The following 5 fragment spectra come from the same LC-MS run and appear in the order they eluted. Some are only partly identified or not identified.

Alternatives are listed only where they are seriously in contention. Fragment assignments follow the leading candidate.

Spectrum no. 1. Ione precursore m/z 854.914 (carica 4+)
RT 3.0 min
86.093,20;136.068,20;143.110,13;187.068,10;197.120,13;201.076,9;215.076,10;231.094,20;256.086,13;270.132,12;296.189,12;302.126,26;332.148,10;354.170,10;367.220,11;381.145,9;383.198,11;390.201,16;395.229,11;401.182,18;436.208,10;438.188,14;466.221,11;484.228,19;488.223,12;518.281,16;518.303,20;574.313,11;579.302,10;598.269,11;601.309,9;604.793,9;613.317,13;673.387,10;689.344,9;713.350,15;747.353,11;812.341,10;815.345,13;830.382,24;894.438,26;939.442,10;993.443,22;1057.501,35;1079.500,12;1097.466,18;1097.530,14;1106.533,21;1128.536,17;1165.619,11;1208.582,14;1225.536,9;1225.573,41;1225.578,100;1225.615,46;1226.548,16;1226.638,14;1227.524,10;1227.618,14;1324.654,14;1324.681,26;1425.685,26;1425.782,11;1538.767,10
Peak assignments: 518.303 -> y4, 894.438 -> y7 +FND, 1057.501 -> y8 +Y, 1128.536 -> y9 +A, 1225.578 -> y10 +P, 1324.654 -> y11 +V, 1425.685 -> y12 +T, 713.350 -> y12^2, 1538.767 -> y13 +I, 613.317 -> y16^3 +EAV, 830.382 -> b7, 993.443 -> b8 +Y, 1106.533 -> b9 +L, 1208.582 -> y10-17, 604.793 -> y10-17^2, 488.223 -> b8-18^2
Putative peptide: [+57.0215]-LKEDAESYLGESVTEAVITVPAYFNDSQRK - speculative; LK[+57.0215]EDAESYLGESVTEAVITVPAYFNDSQRK - speculative
Same sequence; the site is what is uncertain.

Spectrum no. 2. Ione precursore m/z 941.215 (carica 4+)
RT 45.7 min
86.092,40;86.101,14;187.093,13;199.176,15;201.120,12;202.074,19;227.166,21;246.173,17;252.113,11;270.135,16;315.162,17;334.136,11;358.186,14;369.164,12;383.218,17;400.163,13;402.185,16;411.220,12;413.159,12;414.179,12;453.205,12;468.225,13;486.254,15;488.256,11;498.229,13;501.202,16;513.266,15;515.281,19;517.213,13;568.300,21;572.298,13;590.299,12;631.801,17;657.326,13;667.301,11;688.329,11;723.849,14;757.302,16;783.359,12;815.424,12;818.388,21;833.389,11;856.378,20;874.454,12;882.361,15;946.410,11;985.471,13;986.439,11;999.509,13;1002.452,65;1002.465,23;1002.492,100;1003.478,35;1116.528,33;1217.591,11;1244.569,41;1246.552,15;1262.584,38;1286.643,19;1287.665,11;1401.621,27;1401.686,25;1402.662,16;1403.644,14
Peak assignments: 818.388 -> y7, 1002.492 -> y9 +PS, 1116.528 -> y10 +N, 815.424 -> b8, 1262.584 -> b12, 486.254 -> y4-17, 572.298 -> y5-18, 985.471 -> y9-17, 411.220 -> b4-17, 1244.569 -> b12-18, 334.136 -> internal-AFD
Putative peptide: LLSNTQSAFDQGIALSSNIISAVNSLNPSNNSQEVK with an M+1 precursor - tentative; LLSNTQSAFDQGIALSSNIISAVN[+0.9840]SLNPSNNSQEVK - speculative; LLSNTQSAFDQGIALSSN[+0.9840]IISAVNSLNPSNNSQEVK - speculative
The 1 Da shift has two readings: isotope or deamidation.

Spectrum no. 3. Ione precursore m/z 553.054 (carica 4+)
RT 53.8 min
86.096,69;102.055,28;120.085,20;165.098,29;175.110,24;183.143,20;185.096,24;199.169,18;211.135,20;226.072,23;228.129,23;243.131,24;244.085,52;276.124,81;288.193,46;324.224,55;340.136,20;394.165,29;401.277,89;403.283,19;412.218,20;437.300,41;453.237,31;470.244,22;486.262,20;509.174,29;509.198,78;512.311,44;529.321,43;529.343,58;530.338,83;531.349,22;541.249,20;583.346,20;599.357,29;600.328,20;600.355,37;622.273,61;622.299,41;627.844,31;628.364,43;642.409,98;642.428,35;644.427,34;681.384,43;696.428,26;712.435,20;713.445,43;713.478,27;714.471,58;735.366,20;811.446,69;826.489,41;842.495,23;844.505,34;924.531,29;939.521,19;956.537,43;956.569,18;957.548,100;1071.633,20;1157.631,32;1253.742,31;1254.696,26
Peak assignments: 529.343 -> y4, 642.428 -> y5 +L, 713.478 -> y6 +A, 842.495 -> y7 +E, 956.537 -> y8 +N, 1253.742 -> y11 +PSI, 486.262 -> b4, 599.357 -> b5 +L, 712.435 -> b6 +L, 826.489 -> b7 +N, 512.311 -> y4-17, 696.428 -> y6-17, 939.521 -> y8-17, 412.218 -> internal-PSIN, 86.096 -> imm. L/I, 102.055 -> imm. E, 600.355 -> b5 13C, 957.548 -> y8 13C
Putative peptide: FQPILLNEPSINEALQILR with an M+1 precursor - speculative; FQPILLN[+0.9840]EPSINEALQILR - speculative; FQPILLNEPSIN[+0.9840]EALQILR - speculative

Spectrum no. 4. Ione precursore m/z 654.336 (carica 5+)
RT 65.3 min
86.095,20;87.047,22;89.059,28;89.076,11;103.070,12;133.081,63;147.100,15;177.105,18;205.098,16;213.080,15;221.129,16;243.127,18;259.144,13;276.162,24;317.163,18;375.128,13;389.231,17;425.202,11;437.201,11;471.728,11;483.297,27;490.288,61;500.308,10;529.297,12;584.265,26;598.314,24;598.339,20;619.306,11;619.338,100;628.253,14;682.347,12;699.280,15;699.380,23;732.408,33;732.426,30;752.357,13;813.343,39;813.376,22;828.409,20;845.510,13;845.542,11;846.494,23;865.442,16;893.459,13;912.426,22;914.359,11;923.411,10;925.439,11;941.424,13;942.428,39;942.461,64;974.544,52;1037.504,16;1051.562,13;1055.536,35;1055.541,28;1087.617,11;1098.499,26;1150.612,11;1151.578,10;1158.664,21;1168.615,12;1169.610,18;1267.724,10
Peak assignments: 276.162 -> y2 +TR, 490.288 -> y4 +TI, 619.338 -> y5 +E, 732.426 -> y6 +L, 845.510 -> y7 +I, 974.544 -> y8 +E, 1087.617 -> y9 +L, 1158.664 -> y10 +A, 893.459 -> y16^2, 483.297 -> b4, 598.339 -> b5 +D, 699.380 -> b6 +T, 828.409 -> b7 +E, 942.461 -> b8 +N, 471.728 -> b8^2, 1055.541 -> b9 +L, 1168.615 -> b10 +L, 1267.724 -> b11 +V, 1055.536 -> b19^2, 259.144 -> y2-17, 682.347 -> b6-17, 925.439 -> b8-17, 1150.612 -> b10-18, 1151.578 -> b10-17, 628.253 -> internal-PDTGEQ, 86.095 -> imm. L/I
Putative peptide: [+57.0215]-RLGVDTENLLVSQPDTGEQALEILETITR - fair

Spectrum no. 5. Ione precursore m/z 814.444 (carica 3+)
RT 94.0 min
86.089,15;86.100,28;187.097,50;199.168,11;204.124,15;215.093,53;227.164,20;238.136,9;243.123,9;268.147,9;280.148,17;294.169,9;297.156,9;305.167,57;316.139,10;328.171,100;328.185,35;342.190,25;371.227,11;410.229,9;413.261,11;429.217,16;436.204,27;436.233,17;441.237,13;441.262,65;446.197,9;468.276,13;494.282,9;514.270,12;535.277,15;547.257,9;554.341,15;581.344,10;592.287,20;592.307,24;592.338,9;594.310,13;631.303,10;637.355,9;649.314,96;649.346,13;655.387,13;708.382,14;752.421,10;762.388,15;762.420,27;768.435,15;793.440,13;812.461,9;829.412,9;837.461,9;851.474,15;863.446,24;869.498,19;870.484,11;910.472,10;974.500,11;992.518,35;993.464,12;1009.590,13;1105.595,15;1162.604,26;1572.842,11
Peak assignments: 268.147 -> y4^2, 592.307 -> y5 +G, 649.346 -> y6 +G, 762.420 -> y7 +L, 992.518 -> y9 +ET, 1105.595 -> y10 +I, 1162.604 -> y11 +G, 1572.842 -> y15, 837.461 -> y16^2 +T, 328.185 -> b3 +DVL, 768.435 -> b7, 869.498 -> b8 +T, 974.500 -> y9-18, 851.474 -> b8-18, 371.227 -> internal-LSLG
Putative peptide: DVLLLDVTPLSLGIETLGGVM[+57.0215]TK - speculative

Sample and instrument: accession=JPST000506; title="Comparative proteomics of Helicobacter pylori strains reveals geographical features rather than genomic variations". The protein sample was treated with trypsin for digestion.